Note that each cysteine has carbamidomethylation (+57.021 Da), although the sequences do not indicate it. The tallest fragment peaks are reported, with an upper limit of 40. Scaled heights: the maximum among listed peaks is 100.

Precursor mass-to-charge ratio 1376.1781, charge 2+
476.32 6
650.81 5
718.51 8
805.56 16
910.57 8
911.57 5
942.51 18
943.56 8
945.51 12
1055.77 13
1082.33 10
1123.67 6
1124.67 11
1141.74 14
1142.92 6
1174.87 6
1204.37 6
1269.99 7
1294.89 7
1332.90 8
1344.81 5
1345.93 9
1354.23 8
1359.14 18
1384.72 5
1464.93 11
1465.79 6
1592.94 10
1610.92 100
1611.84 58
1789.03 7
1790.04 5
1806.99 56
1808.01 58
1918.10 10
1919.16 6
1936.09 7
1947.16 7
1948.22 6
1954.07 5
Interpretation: TLMNELNEPVPESEIIHSLEEAEK
Estimated confidence: fairly high
PTMs: none
Formula: C118H191N29O44S
Theoretical neutral mass: 2750.3320 Da
Mass error: +3.5 ppm
Share of listed intensity explained: 79%
Taxon: Bacillus subtilis
Stretches of unproven order: T1-E5, L6-N7, P9-V10, P11-E12, S13-I15, L19-E20, E21-K24
Peak annotations: 476.32 (y4), 718.51 (y6), 805.56 (y7), 942.51 (y8), 1055.77 (y9), 1384.72 (y12), 1610.92 (y14), 1806.99 (y16), 1936.09 (y17), 1082.33 (y19 2+), 945.51 (b8), 1141.74 (b10), 1947.16 (b17), 1592.94 (y14-H2O), 1789.03 (y16-H2O), 1918.10 (y17-H2O), 1123.67 (b10-H2O), 1124.67 (b10-NH3), 943.56 (y8 iso1), 1142.92 (b10 iso1), 1611.84 (y14 iso1), 1808.01 (y16 iso1), 1919.16 (y17-H2O iso1), 1948.22 (b17 iso1)

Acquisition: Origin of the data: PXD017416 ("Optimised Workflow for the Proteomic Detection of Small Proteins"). The sample derives from Bacillus subtilis subsp. subtilis str. 168. Sample details: strain: 168 trp+; material: cells; extract: trypsin digest; method: LTQ Orbitrap Elite, CID. Proteolysis was carried out with trypsin. Peptides were fragmented with CID. Fragment m/z values are accurate only to about 0.5.